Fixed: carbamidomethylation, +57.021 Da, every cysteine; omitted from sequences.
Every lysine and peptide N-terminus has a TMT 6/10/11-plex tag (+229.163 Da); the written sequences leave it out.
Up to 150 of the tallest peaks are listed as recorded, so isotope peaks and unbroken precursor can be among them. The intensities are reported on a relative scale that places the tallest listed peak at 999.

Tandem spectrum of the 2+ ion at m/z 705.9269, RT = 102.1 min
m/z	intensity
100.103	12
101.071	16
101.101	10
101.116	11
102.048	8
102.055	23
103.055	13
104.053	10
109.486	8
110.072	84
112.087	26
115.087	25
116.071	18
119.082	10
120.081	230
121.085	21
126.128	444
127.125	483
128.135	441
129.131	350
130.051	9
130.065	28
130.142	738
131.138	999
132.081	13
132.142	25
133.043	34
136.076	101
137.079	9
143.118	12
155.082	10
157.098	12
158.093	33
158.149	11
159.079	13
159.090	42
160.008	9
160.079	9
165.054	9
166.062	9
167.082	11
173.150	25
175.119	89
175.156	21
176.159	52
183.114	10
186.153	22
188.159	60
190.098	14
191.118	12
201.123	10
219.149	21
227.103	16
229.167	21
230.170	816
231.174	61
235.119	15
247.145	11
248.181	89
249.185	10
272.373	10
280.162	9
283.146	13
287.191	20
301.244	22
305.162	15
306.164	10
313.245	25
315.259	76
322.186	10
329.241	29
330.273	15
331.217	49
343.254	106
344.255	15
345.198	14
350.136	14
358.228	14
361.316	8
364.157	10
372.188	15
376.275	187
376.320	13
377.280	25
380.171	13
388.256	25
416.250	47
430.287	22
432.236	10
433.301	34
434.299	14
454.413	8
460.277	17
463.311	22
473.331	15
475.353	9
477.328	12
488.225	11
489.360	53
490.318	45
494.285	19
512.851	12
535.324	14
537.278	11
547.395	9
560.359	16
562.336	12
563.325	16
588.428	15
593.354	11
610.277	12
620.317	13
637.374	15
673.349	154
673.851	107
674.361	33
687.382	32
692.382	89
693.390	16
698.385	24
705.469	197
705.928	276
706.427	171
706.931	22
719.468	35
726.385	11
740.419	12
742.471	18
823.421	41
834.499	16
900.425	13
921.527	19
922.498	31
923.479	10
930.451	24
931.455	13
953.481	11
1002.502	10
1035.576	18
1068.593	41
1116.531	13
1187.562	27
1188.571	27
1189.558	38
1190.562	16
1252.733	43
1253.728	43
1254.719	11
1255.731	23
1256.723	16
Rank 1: IFSDMVLK 99%
Calculated monoisotopic mass: 1409.8358 Da | Precursor mass error: +2.4 ppm | Intensity explained: 68% | Cleavages seen: 7 of 7 | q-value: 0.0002 | Neutral mass: 1409.839 Da
Peak assignments:
131.138,reporter
230.170,cleaved tag
130.142,reporter
127.125,reporter
126.128,reporter
128.135,reporter
129.131,reporter
705.928,prec++
120.081,imm(F)
376.275,y1+
706.427,prec++ 13C
343.254,b1+
692.382,b4+
315.259,a1+
231.174,cleaved tag 13C
489.360,y2+
490.318,b2+
1068.593,y7+
823.421,b5+
719.468,y4+
922.498,b6+
377.280,y1+ 13C
132.142,reporter 13C
706.931,prec++ 13C2
121.085,imm(F) 13C
921.527,y6+
1035.576,b7+
834.499,y5+
693.390,b4+ 13C
344.255,b1+ 13C
588.428,y3+
350.136,FSD internal
104.053,imm(M)

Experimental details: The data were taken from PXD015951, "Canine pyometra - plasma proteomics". Origin (species): Canis lupus familiaris. Sample details: material: blood plasma. Proteolysis: trypsin. Tandem mass spectra were obtained on Q Exactive Plus.